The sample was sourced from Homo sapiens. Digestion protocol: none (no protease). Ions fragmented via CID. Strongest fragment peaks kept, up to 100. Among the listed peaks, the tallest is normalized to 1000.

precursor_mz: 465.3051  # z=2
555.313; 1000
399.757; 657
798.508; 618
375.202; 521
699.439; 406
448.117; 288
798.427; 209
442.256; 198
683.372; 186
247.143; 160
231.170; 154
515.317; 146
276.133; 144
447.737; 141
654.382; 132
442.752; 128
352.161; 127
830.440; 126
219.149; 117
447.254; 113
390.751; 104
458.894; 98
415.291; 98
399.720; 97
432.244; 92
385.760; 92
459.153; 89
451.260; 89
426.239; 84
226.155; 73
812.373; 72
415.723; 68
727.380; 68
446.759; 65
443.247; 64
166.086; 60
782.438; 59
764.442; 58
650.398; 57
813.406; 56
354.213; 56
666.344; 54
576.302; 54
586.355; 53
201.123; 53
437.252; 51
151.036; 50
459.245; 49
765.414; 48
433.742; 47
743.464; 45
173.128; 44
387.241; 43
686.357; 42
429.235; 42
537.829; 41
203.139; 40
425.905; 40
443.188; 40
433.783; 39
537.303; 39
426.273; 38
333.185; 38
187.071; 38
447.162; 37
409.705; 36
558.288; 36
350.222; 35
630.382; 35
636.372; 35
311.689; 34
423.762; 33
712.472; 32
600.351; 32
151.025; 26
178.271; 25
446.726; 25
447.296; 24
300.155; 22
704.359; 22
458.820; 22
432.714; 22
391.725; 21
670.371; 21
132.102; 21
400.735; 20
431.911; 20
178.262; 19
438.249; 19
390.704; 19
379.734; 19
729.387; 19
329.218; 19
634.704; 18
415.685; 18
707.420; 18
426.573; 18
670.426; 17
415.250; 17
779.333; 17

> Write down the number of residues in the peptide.
Peptide length = 9 residues.

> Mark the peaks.
132.10 y1; 231.17 y2; 415.29 y4; 329.22 b3; 515.32 b5; 586.36 b6; 699.44 b7; 350.22 b7²⁺; 798.51 b8; 399.76 b8²⁺; 390.75 b8-H2O²⁺

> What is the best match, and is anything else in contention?
KTVSVALVL
Estimated probability: 0.90

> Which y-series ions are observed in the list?
y1, y2 and y4.

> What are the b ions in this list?
b3, b5, b6, b7 and b8.